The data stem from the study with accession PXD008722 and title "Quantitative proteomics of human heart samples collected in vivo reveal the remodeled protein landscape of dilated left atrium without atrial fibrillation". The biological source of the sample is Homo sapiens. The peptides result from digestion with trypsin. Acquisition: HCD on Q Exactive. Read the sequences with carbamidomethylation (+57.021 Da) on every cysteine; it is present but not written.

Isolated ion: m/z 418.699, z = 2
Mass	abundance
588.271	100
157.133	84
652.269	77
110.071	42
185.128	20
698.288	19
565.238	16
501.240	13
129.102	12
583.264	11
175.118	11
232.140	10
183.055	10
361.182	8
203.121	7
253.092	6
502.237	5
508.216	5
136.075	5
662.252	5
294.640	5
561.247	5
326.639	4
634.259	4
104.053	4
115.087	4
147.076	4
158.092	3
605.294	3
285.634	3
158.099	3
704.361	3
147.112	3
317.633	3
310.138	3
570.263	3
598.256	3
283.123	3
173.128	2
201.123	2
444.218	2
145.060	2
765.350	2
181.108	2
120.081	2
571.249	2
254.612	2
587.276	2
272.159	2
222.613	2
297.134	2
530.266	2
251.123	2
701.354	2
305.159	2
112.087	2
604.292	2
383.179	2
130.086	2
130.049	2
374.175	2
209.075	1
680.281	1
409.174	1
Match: ALSGM[+15.9949]EGR
Conf.: confident, 99%
Could also be: none close
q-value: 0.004
Peak annotations:
104.05 → imm M
112.09 → imm R-NH3
145.06 → SG internal
157.13 → a2+
158.09 → y1-NH3+
173.13 → LS-CO internal
175.12 → y1+
185.13 → b2+
201.12 → LS internal
222.61 → y4-CH4SO++
232.14 → y2+
251.12 → y5-CH4SO++
254.61 → y4++
272.16 → b3+
283.12 → y5++
294.64 → y6-CH4SO++
317.63 → y6-H2O++
326.64 → y6++
361.18 → y3+
374.18 → y7-H2O++
383.18 → y7++
444.22 → y4-CH4SO+
501.24 → y5-CH4SO+
508.22 → y4+
565.24 → y5+
588.27 → y6-CH4SO+
634.26 → y6-H2O+
652.27 → y6+
701.35 → y7-CH4SO+
765.35 → y7+